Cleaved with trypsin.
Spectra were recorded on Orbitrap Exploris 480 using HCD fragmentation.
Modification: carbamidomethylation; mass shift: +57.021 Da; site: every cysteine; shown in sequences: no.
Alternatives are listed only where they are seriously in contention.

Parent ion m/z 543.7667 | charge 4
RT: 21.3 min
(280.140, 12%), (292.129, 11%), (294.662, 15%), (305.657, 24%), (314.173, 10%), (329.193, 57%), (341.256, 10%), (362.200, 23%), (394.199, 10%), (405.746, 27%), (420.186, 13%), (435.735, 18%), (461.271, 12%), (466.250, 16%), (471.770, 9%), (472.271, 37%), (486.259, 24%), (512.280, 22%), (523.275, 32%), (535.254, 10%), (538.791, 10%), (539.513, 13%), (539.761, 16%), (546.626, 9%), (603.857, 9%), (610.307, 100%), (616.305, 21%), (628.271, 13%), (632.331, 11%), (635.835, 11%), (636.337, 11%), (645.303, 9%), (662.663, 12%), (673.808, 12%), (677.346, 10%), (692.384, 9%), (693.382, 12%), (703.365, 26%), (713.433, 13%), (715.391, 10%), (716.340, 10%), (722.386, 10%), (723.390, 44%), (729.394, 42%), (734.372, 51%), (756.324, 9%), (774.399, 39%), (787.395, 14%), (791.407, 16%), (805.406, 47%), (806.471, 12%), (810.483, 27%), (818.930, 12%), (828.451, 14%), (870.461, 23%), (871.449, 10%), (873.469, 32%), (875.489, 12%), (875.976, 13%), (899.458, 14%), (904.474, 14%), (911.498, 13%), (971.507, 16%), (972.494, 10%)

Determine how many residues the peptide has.
20 amino acid residues.

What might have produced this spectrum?
WSDKGAQEGELTFISGHPGR (near certain)

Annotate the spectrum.
y3+ = 329.193 | y4+ = 466.250 | y5+ = 523.275 | y6+ = 610.307 | y6++ = 305.657 | y7+ = 723.390 | y7++ = 362.200 | y8+ = 870.461 | y8++ = 435.735 | y9+ = 971.507 | y9++ = 486.259 | y12++ = 635.835 | y19+++ = 662.663 | b6+ = 645.303 | b6-NH3+ = 628.271 | b7-NH3+ = 756.324 | b13-H2O++ = 716.340 | p-NH3++++ = 539.513 | p-NH3++++ isotope = 539.761 | y12++ isotope = 636.337

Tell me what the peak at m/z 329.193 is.
The m/z 329.193 peak is y3+, meaning the last 3 residues (PGR), charge 1+.

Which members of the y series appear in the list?
y3, y4, y5, y6, y7, y8, y9, y12 and y19.

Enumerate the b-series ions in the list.
b6.

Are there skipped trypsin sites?
1 missed: after K4.